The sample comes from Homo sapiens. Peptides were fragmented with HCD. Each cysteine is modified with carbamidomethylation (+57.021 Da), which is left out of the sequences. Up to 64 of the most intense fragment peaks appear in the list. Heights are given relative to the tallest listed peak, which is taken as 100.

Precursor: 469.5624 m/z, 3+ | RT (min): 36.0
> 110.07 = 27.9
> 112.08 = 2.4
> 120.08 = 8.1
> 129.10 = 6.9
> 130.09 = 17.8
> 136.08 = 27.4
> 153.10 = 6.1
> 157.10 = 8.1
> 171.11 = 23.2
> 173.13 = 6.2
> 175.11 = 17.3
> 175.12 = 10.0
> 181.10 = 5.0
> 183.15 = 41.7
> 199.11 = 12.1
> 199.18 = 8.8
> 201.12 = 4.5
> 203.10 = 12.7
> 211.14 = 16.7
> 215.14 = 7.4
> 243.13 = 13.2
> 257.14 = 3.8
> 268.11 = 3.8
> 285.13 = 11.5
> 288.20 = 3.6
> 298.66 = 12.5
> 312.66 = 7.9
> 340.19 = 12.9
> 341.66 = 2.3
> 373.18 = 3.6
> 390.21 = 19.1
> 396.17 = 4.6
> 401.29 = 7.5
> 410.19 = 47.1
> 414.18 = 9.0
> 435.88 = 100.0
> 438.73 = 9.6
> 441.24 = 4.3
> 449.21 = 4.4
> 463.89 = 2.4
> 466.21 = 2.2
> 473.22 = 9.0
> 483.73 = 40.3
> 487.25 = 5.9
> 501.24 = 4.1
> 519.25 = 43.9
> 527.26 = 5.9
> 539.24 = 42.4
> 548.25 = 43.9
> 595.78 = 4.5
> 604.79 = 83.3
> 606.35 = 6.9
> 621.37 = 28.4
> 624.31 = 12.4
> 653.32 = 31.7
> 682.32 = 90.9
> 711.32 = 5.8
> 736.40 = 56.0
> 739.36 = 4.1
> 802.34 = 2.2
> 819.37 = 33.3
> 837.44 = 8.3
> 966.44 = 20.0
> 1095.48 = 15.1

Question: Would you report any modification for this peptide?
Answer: Nope.

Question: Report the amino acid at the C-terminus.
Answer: Arginine, symbol R.

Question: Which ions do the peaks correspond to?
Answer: 435.88 y10^3+; 682.32 y5; 604.79 y9^2+; 410.19 y6^2+; 548.25 y8^2+; 519.25 y4; 539.24 y8-H2O^2+; 183.15 int(PI-CO); 483.73 y7^2+; 819.37 y6; 653.32 y10^2+; 110.07 imm. H; 136.08 imm. Y; 171.11 a2; 966.44 y7; 390.21 y3; 211.14 int(PI); 1095.48 y8; 243.13 int(IE); 340.19 int(PIE); 624.31 int(PIEFH); 199.11 b2; 285.13 int(FH); 175.12 y1; 414.18 int(EFH); 120.08 imm. F; 215.14 int(IE-CO); 487.25 int(PIEF); 527.26 int(IEFH); 181.10 b2-H2O; 396.17 int(EFH-H2O); 595.78 y9-H2O^2+; 441.24 b4; 501.24 y4-H2O; 257.14 int(FH-CO); 373.18 y3-NH3; 463.89 precursor-NH3^3+; 341.66 y5^2+; 802.34 y6-NH3

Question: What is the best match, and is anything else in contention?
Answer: TPIEFHYENTR (almost certain)